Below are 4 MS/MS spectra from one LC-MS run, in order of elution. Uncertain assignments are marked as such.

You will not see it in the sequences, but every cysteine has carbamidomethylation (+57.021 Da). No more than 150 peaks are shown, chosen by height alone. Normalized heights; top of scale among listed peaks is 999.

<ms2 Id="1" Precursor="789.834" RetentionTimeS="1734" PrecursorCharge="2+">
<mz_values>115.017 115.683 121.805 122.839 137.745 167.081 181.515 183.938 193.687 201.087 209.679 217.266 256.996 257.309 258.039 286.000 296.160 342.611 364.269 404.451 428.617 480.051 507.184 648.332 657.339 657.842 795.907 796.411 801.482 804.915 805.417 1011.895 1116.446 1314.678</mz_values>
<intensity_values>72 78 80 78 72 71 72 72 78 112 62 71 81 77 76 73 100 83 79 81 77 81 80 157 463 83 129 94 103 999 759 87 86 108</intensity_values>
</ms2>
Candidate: none found

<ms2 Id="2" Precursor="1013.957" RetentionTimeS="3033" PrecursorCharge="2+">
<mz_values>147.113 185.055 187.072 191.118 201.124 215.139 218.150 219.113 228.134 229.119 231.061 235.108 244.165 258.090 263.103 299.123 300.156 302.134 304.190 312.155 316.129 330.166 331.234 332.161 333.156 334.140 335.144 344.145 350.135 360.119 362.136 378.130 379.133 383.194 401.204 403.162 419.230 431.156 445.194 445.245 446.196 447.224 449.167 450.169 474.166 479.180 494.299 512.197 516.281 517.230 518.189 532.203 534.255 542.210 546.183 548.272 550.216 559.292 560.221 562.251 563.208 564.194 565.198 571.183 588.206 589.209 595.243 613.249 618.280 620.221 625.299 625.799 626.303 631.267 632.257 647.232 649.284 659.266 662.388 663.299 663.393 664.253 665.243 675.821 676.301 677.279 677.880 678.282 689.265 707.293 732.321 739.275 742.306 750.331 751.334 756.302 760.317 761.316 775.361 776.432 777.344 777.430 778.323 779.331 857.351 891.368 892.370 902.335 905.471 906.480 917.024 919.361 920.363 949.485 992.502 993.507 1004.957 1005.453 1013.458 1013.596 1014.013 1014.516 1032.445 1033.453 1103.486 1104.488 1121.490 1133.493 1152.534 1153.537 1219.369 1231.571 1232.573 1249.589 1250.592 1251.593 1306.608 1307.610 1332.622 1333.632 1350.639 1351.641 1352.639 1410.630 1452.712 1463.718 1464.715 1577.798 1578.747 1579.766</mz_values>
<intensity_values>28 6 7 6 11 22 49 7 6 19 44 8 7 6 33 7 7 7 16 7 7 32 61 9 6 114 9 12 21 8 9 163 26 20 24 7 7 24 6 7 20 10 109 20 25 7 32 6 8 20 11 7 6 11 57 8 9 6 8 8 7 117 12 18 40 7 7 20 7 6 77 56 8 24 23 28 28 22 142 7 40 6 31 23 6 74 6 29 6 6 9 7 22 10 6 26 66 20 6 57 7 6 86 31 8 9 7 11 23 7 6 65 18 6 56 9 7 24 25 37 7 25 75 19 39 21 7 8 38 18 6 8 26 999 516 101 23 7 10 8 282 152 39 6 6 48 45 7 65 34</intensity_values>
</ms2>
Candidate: unidentified

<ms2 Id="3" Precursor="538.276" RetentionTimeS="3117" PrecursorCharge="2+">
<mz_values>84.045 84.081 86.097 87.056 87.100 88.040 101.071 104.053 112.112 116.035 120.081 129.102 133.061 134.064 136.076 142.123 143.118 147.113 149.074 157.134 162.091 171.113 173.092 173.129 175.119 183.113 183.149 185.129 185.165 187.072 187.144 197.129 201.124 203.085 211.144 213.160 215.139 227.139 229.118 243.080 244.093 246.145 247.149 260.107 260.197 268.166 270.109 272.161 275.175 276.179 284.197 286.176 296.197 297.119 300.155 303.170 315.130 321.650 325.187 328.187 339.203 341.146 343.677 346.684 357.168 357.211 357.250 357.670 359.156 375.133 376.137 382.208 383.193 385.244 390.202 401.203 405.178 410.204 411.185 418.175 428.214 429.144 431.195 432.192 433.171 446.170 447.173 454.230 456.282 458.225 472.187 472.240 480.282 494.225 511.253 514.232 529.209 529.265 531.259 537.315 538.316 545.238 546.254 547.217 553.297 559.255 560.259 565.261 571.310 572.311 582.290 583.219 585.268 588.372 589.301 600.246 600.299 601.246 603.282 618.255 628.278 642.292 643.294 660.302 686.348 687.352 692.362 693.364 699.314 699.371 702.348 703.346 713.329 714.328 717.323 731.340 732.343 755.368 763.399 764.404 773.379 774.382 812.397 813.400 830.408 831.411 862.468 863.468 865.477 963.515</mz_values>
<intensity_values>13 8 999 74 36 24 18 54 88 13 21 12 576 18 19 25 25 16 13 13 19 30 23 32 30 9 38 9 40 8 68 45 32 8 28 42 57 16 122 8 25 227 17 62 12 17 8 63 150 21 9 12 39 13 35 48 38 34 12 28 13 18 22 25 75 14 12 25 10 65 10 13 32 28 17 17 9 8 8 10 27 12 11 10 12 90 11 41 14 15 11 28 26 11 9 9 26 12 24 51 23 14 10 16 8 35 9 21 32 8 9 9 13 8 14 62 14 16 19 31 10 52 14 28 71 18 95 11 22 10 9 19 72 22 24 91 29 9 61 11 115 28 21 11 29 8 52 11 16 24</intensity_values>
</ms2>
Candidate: no reliable match

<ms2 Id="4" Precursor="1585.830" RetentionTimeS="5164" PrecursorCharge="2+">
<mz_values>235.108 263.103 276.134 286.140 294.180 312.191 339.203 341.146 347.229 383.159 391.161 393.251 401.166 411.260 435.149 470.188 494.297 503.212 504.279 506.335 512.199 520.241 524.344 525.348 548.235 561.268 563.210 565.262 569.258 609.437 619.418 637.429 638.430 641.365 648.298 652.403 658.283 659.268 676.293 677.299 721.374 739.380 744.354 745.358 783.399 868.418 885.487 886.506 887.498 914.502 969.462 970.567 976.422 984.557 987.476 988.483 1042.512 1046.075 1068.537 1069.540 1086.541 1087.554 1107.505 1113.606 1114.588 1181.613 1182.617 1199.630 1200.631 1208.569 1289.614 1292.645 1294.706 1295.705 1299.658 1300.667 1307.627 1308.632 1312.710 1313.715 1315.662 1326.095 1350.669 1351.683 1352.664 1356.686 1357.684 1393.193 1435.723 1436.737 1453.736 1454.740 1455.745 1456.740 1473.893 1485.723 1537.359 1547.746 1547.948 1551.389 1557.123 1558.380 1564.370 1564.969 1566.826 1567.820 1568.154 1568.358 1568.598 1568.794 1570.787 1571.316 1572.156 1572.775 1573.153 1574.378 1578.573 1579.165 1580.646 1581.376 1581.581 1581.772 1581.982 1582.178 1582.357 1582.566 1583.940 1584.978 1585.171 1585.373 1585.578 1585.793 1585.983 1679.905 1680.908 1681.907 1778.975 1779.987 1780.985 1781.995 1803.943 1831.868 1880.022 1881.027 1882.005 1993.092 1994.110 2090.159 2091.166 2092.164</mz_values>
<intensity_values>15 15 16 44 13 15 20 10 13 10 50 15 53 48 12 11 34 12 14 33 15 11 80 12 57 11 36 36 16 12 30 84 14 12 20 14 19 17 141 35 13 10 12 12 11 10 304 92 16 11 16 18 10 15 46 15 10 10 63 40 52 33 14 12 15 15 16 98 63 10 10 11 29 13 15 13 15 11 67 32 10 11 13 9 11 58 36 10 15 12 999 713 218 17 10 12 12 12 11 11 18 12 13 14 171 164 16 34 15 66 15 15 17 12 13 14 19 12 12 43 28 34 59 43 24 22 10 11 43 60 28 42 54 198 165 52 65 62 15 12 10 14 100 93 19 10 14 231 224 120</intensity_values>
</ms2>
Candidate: none found

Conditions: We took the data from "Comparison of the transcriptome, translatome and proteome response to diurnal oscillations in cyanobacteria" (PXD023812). The specimen is from Synechocystis sp. PCC 6803 substr. GT-I. Sample details: strain: PCC 6803 substrain GT-I; material: cells; medium: BG-11; setting: turbidostat photobioreactor, artificial day-night light regime, 7% CO2. Proteins were subjected to digestion with trypsin. MS instrument: Q Exactive HF | fragmentation: HCD.